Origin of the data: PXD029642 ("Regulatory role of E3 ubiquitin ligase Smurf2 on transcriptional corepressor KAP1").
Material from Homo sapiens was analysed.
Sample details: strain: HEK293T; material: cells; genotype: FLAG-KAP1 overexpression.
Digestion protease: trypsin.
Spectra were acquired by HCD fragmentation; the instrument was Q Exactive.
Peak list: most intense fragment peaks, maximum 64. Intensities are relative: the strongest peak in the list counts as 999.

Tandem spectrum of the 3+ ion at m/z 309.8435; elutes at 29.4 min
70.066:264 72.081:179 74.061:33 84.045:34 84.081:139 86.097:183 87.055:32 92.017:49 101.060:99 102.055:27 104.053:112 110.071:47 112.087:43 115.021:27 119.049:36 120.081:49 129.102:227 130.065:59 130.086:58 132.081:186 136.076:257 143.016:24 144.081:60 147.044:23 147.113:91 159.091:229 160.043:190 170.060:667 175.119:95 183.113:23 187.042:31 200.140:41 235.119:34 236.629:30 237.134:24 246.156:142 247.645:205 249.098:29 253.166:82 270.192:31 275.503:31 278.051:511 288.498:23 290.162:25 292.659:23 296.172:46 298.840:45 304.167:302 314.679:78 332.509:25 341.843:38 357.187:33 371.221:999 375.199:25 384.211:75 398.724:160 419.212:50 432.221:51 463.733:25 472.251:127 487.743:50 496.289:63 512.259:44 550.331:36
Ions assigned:
175.119: y1+ +R
246.156: y2+ +A
375.199: y3+ +E
472.251: y4+ +P
236.629: y4++
314.679: y5++ +R
371.221: y6++ +L
357.187: y3-H2O+
304.167: parent-NH3+++
496.289: LRPE internal
70.066: immonium P
84.045: immonium E-H2O
86.097: immonium L/I
102.055: immonium E
112.087: immonium R-NH3
159.091: immonium W
Ranked matches:
- WLRPEAR [very strong]
Modified residues: none | Calculated mass: 926.5086 Da | Precursor mass error: +0.0 ppm | Explained intensity: 38% | Precursor neutral mass: 926.509 Da